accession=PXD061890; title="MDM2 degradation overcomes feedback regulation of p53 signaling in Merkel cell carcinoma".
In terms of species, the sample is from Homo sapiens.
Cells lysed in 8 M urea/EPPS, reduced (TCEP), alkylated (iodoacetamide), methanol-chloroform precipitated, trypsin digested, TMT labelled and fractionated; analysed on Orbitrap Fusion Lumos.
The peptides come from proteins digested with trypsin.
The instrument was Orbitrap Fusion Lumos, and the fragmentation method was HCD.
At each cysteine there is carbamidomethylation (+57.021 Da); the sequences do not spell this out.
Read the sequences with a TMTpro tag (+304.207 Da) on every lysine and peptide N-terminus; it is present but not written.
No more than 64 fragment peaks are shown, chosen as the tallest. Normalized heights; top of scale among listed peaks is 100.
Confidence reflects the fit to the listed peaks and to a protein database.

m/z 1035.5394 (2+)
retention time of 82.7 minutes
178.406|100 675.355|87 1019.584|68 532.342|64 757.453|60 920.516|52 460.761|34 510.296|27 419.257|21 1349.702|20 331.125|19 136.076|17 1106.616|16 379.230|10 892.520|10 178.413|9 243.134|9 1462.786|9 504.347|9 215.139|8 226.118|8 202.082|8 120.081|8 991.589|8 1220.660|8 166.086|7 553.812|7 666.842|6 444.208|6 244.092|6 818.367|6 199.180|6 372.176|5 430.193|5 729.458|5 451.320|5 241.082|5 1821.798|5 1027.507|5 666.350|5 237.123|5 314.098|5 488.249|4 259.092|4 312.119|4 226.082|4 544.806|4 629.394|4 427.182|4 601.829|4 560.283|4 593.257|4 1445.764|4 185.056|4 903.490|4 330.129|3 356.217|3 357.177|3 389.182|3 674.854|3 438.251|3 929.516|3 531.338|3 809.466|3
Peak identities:
166.086 y1 +F
237.123 y2 +A
419.257 b1 +N
532.342 b2 +L
629.394 b3 +P
757.453 b4 +Q
920.516 b5 +Y
1019.584 b6 +V
1106.616 b7 +S
1220.660 b8 +N
1349.702 b9 +E
1462.786 b10 +L
903.490 b5-NH3
1445.764 b10-NH3
504.347 a2
729.458 a4
892.520 a5
991.589 a6
202.082 internal-SN
215.139 internal-EL-CO
226.082 internal-NE-H2O
226.118 internal-PQ
241.082 internal-EE-H2O
243.134 internal-EL
244.092 internal-NE
259.092 internal-EE
312.119 internal-EEA-H2O
330.129 internal-EEA
331.125 internal-SNE
356.217 internal-ELL
357.177 internal-NEL
372.176 internal-LEE
389.182 internal-PQY
430.193 internal-VSNE
444.208 internal-SNEL
488.249 internal-PQYV
120.081 immonium F
136.076 immonium Y
Top candidate: NLPQYVSNELLEEAF, probability 99%
Modifications: only the fixed ones
Error: +0.0 ppm
Bond coverage: 12 of 14
Protein match: Non-POU domain-containing octamer-binding protein (NONO, Q15233)
Residues: 154-168
Organism: Homo sapiens
Specificity: one end was not made by the enzyme